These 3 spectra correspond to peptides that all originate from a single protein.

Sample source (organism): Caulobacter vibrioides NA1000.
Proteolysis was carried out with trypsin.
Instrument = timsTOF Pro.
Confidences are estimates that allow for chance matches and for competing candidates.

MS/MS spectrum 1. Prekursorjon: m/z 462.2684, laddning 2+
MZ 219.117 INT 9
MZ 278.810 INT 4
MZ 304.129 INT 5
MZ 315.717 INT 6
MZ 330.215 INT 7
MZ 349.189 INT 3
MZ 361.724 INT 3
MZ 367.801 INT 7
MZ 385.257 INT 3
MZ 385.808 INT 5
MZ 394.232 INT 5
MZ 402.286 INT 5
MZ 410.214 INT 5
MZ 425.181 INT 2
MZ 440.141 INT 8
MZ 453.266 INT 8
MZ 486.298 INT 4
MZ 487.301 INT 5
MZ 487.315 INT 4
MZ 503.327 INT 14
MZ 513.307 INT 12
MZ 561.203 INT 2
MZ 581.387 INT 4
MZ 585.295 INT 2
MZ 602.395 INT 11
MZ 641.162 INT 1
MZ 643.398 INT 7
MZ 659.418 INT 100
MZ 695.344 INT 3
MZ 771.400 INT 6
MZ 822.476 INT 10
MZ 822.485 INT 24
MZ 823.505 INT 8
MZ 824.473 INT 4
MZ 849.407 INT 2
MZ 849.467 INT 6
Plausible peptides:
1. TYGVTVRK (0.99)
Explained peaks:
MZ 219.117 INT 9 <?>
MZ 278.810 INT 4 <?>
MZ 304.129 INT 5 <b3-18>
MZ 315.717 INT 6 <?>
MZ 330.215 INT 7 <y6(2+)>
MZ 349.189 INT 3 <?>
MZ 361.724 INT 3 <?>
MZ 367.801 INT 7 <?>
MZ 385.257 INT 3 <y3-17>
MZ 385.808 INT 5 <?>
MZ 394.232 INT 5 <?>
MZ 402.286 INT 5 <y3>
MZ 410.214 INT 5 <?>
MZ 425.181 INT 2 <?>
MZ 440.141 INT 8 <?>
MZ 453.266 INT 8 <p-18(2+)>
MZ 486.298 INT 4 <y4-17>
MZ 487.301 INT 5 <?>
MZ 487.315 INT 4 <?>
MZ 503.327 INT 14 <y4>
MZ 513.307 INT 12 <?>
MZ 561.203 INT 2 <?>
MZ 581.387 INT 4 <?>
MZ 585.295 INT 2 <?>
MZ 602.395 INT 11 <y5>
MZ 641.162 INT 1 <?>
MZ 643.398 INT 7 <?>
MZ 659.418 INT 100 <y6>
MZ 695.344 INT 3 <?>
MZ 771.400 INT 6 <?>
MZ 822.476 INT 10 <?>
MZ 822.485 INT 24 <y7>
MZ 823.505 INT 8 <?>
MZ 824.473 INT 4 <?>
MZ 849.407 INT 2 <?>
MZ 849.467 INT 6 <?>

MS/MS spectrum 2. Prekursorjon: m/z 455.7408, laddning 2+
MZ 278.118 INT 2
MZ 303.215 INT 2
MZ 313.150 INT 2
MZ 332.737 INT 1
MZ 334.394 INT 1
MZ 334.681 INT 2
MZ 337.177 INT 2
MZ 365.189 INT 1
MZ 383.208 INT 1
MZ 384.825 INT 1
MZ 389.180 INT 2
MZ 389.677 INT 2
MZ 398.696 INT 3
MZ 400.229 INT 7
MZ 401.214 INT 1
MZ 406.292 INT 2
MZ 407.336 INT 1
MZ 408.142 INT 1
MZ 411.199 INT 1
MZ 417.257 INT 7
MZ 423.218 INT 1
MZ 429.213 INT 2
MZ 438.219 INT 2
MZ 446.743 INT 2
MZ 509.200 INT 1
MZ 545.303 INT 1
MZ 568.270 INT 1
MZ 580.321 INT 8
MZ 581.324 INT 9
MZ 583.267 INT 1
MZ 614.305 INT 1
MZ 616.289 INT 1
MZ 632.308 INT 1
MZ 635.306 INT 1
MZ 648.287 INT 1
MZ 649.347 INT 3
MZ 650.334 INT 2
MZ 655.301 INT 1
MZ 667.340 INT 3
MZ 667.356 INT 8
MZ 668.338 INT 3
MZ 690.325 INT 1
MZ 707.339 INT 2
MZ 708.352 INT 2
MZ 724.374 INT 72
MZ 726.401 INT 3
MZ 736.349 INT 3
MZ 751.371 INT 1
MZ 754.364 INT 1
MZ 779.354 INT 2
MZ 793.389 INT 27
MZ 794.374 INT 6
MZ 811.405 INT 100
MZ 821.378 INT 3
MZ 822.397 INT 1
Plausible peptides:
1. VSGSYNKR (0.99)
Explained peaks:
MZ 278.118 INT 2 <?>
MZ 303.215 INT 2 <y2>
MZ 313.150 INT 2 <b4-18>
MZ 332.737 INT 1 <?>
MZ 334.394 INT 1 <?>
MZ 334.681 INT 2 <?>
MZ 337.177 INT 2 <?>
MZ 365.189 INT 1 <?>
MZ 383.208 INT 1 <?>
MZ 384.825 INT 1 <?>
MZ 389.180 INT 2 <?>
MZ 389.677 INT 2 <?>
MZ 398.696 INT 3 <?>
MZ 400.229 INT 7 <y3-17>
MZ 401.214 INT 1 <?>
MZ 406.292 INT 2 <?>
MZ 407.336 INT 1 <?>
MZ 408.142 INT 1 <?>
MZ 411.199 INT 1 <?>
MZ 417.257 INT 7 <y3>
MZ 423.218 INT 1 <?>
MZ 429.213 INT 2 <?>
MZ 438.219 INT 2 <?>
MZ 446.743 INT 2 <?>
MZ 509.200 INT 1 <?>
MZ 545.303 INT 1 <?>
MZ 568.270 INT 1 <?>
MZ 580.321 INT 8 <y4>
MZ 581.324 INT 9 <?>
MZ 583.267 INT 1 <?>
MZ 614.305 INT 1 <?>
MZ 616.289 INT 1 <?>
MZ 632.308 INT 1 <?>
MZ 635.306 INT 1 <?>
MZ 648.287 INT 1 <?>
MZ 649.347 INT 3 <y5-18>
MZ 650.334 INT 2 <y5-17>
MZ 655.301 INT 1 <?>
MZ 667.340 INT 3 <?>
MZ 667.356 INT 8 <y5>
MZ 668.338 INT 3 <?>
MZ 690.325 INT 1 <?>
MZ 707.339 INT 2 <?>
MZ 708.352 INT 2 <?>
MZ 724.374 INT 72 <y6>
MZ 726.401 INT 3 <?>
MZ 736.349 INT 3 <?>
MZ 751.371 INT 1 <?>
MZ 754.364 INT 1 <?>
MZ 779.354 INT 2 <?>
MZ 793.389 INT 27 <y7-18>
MZ 794.374 INT 6 <y7-17>
MZ 811.405 INT 100 <y7>
MZ 821.378 INT 3 <?>
MZ 822.397 INT 1 <?>

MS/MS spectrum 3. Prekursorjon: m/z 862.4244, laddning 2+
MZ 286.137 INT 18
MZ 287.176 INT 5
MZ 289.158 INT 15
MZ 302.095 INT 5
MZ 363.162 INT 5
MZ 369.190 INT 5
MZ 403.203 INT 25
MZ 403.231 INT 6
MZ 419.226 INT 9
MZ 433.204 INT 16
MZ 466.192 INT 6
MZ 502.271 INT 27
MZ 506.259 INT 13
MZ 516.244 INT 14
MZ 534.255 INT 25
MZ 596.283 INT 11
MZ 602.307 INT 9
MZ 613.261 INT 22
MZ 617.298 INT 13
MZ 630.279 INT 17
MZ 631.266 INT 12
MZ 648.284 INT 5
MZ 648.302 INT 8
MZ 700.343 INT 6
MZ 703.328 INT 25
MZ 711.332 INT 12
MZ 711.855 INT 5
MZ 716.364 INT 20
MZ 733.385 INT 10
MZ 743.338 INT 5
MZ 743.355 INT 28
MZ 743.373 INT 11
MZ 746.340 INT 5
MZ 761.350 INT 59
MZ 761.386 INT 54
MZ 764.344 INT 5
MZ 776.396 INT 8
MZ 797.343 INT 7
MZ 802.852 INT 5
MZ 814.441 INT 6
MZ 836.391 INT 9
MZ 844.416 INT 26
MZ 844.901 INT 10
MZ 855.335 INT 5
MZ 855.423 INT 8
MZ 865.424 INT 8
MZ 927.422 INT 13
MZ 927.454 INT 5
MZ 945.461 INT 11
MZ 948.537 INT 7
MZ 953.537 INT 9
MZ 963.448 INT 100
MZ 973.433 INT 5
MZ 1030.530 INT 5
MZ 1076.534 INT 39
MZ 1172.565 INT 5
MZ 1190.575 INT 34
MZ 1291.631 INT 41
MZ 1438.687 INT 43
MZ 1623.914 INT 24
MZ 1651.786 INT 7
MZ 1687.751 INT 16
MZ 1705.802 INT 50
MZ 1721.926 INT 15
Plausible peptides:
1. DGLFTNLTTGSDVNNR (0.90)
Explained peaks:
MZ 286.137 INT 18 <b3>
MZ 287.176 INT 5 <?>
MZ 289.158 INT 15 <y2>
MZ 302.095 INT 5 <?>
MZ 363.162 INT 5 <?>
MZ 369.190 INT 5 <?>
MZ 403.203 INT 25 <y3>
MZ 403.231 INT 6 <?>
MZ 419.226 INT 9 <int(GLFT)>
MZ 433.204 INT 16 <b4>
MZ 466.192 INT 6 <?>
MZ 502.271 INT 27 <y4>
MZ 506.259 INT 13 <a5>
MZ 516.244 INT 14 <b5-18>
MZ 534.255 INT 25 <b5>
MZ 596.283 INT 11 <?>
MZ 602.307 INT 9 <?>
MZ 613.261 INT 22 <?>
MZ 617.298 INT 13 <y5>
MZ 630.279 INT 17 <b6-18>
MZ 631.266 INT 12 <b6-17>
MZ 648.284 INT 5 <?>
MZ 648.302 INT 8 <b6>
MZ 700.343 INT 6 <?>
MZ 703.328 INT 25 <?>
MZ 711.332 INT 12 <y13-17(2+)>
MZ 711.855 INT 5 <?>
MZ 716.364 INT 20 <?>
MZ 733.385 INT 10 <a7>
MZ 743.338 INT 5 <y7-18>
MZ 743.355 INT 28 <?>
MZ 743.373 INT 11 <b7-18>
MZ 746.340 INT 5 <?>
MZ 761.350 INT 59 <y7>
MZ 761.386 INT 54 <b7>
MZ 764.344 INT 5 <?>
MZ 776.396 INT 8 <y14(2+)>
MZ 797.343 INT 7 <?>
MZ 802.852 INT 5 <?>
MZ 814.441 INT 6 <?>
MZ 836.391 INT 9 <?>
MZ 844.416 INT 26 <b8-18>
MZ 844.901 INT 10 <?>
MZ 855.335 INT 5 <?>
MZ 855.423 INT 8 <?>
MZ 865.424 INT 8 <?>
MZ 927.422 INT 13 <?>
MZ 927.454 INT 5 <?>
MZ 945.461 INT 11 <b9-18>
MZ 948.537 INT 7 <?>
MZ 953.537 INT 9 <?>
MZ 963.448 INT 100 <y9>
MZ 973.433 INT 5 <?>
MZ 1030.530 INT 5 <?>
MZ 1076.534 INT 39 <y10>
MZ 1172.565 INT 5 <y11-18>
MZ 1190.575 INT 34 <y11>
MZ 1291.631 INT 41 <y12>
MZ 1438.687 INT 43 <y13>
MZ 1623.914 INT 24 <?>
MZ 1651.786 INT 7 <?>
MZ 1687.751 INT 16 <?>
MZ 1705.802 INT 50 <?>
MZ 1721.926 INT 15 <?>

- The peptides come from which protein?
  TonB-dependent receptor (CCNA_01042, A0A0H3C705).

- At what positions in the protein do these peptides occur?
  VSGSYNKR (198-205), DGLFTNLTTGSDVNNR (206-221), TYGVTVRK (822-829).

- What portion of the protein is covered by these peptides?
  4% coverage, from 32 of 831 residues.